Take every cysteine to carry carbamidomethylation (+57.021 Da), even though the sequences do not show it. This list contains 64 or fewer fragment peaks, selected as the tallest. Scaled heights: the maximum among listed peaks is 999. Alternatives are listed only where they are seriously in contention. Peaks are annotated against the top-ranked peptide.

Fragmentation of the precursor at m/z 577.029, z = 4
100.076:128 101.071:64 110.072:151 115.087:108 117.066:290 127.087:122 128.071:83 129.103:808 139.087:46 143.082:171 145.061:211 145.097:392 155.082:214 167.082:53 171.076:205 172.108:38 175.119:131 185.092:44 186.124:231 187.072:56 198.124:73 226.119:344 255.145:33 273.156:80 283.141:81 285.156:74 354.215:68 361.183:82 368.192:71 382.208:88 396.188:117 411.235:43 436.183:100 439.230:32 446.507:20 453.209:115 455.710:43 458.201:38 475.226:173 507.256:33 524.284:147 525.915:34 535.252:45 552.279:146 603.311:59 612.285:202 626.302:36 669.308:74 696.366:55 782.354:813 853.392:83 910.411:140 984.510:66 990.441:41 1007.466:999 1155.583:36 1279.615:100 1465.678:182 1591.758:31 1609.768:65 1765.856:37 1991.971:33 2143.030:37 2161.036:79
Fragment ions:
y1: 175.119
y3: 361.183
y4: 475.226
y5: 612.285
y6: 669.308
y7: 782.354
y8: 853.392
y9: 910.411
y9^2: 455.710
y10: 1007.466
y13: 1279.615
y15: 1465.678
y22: 2161.036
b2: 145.061
y4-17: 458.201
y10-17: 990.441
y22-18: 2143.030
a2: 117.066
PG-28 internal: 127.087
P(+15.99)G-28 internal: 143.082
PG internal: 155.082
P(+15.99)G internal: 171.076
AP(+15.99) internal: 185.092
KG internal: 186.124
GE internal: 187.072
PGA internal: 226.119
SGK-18 internal: 255.145
SGK internal: 273.156
QGV internal: 285.156
KPGA internal: 354.215
PGAP(+15.99)G internal: 396.188
imm(Q): 101.071
imm(H): 110.072
Shortlist:
* GSP(+15.99)GP(+15.99)QGVKGESGKPGAP(+15.99)GHNGER | low

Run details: The sample comes from Equus caballus. Sample details: material: superficial digital flexor tendon fascicles; time: 1-2 years. Peptides were generated by digestion with trypsin. What were the spectra measured on? Q Exactive.